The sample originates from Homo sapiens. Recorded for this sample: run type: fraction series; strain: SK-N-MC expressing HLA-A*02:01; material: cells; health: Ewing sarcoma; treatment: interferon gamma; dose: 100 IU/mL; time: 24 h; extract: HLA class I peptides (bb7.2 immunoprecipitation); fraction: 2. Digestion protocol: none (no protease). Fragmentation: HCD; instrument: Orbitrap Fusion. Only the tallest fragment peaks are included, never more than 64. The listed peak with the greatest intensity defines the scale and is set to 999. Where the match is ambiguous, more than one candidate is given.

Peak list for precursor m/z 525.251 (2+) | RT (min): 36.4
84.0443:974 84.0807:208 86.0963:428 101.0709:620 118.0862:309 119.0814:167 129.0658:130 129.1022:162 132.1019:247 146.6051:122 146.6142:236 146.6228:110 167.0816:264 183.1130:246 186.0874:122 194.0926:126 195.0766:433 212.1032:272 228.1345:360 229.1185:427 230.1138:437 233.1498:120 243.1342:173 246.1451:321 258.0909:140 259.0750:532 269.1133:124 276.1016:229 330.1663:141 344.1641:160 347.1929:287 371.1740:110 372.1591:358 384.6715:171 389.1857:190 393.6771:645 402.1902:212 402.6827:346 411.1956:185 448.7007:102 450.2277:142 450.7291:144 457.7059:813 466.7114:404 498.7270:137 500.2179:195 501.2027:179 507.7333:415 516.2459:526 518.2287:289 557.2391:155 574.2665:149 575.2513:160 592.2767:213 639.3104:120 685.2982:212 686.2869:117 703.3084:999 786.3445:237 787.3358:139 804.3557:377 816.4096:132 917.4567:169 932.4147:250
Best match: QM[Oxidation]LEGQTQV
Probability: 0.99
Not ruled out: none
Modified residues: oxidation on M2; Theoretical neutral mass: 1048.4859 Da; Intensity explained: 59%; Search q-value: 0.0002; Protein's organism: Homo sapiens; Observed mass: 1048.487 Da
Labelled peaks:
84.0443 974 imm. E-H2O
84.0807 208 none
86.0963 428 imm. L/I
101.0709 620 a1
118.0862 309 y1
119.0814 167 none
129.0658 130 none
129.1022 162 none
132.1019 247 none
146.6051 122 none
146.6142 236 none
146.6228 110 none
167.0816 264 none
183.1130 246 none
186.0874 122 internal GQ
194.0926 126 none
195.0766 433 none
212.1032 272 b2-CH4SO
228.1345 360 y2-H2O
229.1185 427 y2-NH3
230.1138 437 internal QT
233.1498 120 none
243.1342 173 internal LE
246.1451 321 y2
258.0909 140 b2-H2O
259.0750 532 b2-NH3
269.1133 124 none
276.1016 229 b2
330.1663 141 y3-NH3
344.1641 160 none
347.1929 287 y3
371.1740 110 b3-H2O
372.1591 358 b3-NH3
384.6715 171 none
389.1857 190 b3
393.6771 645 none
402.1902 212 none
402.6827 346 none
411.1956 185 none
448.7007 102 none
450.2277 142 none
450.7291 144 none
457.7059 813 none
466.7114 404 none
498.7270 137 none
500.2179 195 b4-H2O
501.2027 179 b4-NH3
507.7333 415 none
516.2459 526 p-H2O++
518.2287 289 b4
557.2391 155 b5-H2O
574.2665 149 none
575.2513 160 b5
592.2767 213 none
639.3104 120 b6-CH4SO
685.2982 212 b6-H2O
686.2869 117 b6-NH3
703.3084 999 b6
786.3445 237 b7-H2O
787.3358 139 b7-NH3
804.3557 377 b7
816.4096 132 none
917.4567 169 none
932.4147 250 b8